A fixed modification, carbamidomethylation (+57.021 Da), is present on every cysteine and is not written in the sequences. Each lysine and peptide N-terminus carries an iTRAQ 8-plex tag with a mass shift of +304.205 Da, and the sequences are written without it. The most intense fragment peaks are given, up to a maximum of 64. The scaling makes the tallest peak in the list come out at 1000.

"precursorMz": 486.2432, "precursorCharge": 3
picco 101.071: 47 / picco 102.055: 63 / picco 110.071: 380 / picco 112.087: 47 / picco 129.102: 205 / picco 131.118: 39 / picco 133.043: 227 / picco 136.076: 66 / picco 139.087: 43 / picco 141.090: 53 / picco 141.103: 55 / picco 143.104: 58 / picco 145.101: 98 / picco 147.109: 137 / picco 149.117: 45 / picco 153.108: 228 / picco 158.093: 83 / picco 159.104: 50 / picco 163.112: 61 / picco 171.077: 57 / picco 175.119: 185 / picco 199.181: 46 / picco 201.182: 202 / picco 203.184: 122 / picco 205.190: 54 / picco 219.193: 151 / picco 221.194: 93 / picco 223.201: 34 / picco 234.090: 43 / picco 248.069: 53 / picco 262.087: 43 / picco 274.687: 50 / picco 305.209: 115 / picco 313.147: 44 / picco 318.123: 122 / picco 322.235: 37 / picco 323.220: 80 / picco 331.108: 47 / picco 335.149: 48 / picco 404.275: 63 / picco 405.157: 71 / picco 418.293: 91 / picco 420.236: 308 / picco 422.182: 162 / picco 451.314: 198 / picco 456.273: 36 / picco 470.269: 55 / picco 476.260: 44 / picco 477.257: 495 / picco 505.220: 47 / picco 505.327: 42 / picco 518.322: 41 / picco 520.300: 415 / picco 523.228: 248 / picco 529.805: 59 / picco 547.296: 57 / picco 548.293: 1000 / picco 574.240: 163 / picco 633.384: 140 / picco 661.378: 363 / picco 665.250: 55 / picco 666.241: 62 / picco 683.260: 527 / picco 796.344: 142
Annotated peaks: 548.293 = b3 | 683.260 = y5 | 477.257 = b2 | 520.300 = a3 | 661.378 = b4 | 420.236 = b1 | 523.228 = y4 | 133.043 = immonium C(cam) | 175.119 = y1 | 422.182 = y3 | 796.344 = y6 | 633.384 = a4 | 318.123 = y2-NH3 | 158.093 = y1-NH3 | 405.157 = y3-NH3 | 665.250 = y5-H2O | 248.069 = int(SC) | 335.149 = y2 | 112.087 = immonium R-NH3 | 505.220 = y4-H2O | 234.090 = int(CT-CO) | 262.087 = int(CT)
Rank 1: DGALICTSCR
Probability: 99%
Formula: C51[13C]7H101N18[15N]O20S2
Calculated mass: 1455.7117 Da
Bond coverage: 9 of 9
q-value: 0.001
Precursor neutral mass: 1455.708 Da

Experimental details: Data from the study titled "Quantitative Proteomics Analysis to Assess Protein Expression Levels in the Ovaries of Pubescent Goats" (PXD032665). Source species: Capra hircus. The sample: strain: Anhui white goat; material: ovary; itraq mix: prepubertal and pubertal ovaries. Peptides were generated by digestion with trypsin. Spectra were acquired on Q Exactive HF.